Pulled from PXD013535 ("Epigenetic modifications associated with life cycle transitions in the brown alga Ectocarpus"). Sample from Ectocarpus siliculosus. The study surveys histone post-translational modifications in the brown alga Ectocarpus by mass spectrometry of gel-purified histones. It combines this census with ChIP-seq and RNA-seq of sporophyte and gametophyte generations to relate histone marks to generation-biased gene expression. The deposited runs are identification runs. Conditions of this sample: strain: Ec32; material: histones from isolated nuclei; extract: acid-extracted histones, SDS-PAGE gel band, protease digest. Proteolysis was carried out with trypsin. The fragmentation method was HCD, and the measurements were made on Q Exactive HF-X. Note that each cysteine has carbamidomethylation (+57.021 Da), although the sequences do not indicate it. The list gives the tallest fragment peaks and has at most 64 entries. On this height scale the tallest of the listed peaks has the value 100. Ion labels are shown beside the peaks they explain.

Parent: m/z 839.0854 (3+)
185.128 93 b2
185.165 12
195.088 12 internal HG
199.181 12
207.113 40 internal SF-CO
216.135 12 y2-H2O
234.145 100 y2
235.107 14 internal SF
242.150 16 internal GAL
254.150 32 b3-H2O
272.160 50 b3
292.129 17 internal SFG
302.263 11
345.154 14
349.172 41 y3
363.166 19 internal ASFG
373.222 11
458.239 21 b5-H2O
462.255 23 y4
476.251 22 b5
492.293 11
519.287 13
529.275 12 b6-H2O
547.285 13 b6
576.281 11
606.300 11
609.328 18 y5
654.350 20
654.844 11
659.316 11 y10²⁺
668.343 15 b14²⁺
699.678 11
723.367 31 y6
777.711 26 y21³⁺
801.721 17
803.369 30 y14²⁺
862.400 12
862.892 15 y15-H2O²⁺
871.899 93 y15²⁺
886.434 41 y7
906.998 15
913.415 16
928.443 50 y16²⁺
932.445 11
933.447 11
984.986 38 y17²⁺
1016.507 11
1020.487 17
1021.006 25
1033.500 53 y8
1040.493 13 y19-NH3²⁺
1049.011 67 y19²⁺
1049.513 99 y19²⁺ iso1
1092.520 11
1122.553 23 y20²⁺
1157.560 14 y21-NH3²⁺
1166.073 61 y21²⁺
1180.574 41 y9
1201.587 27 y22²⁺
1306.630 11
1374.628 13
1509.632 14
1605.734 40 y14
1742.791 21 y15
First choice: LASFGALIHGSSGHFFYNFLDSK
How sure: 99%
Formula: C119H167N29O32
Calculated mass: 2514.2332 Da
Precursor error: +0.5 ppm
Matched intensity: 81%
Measured neutral mass: 2514.234 Da
Order taken from the database: G10-G13, S22-K23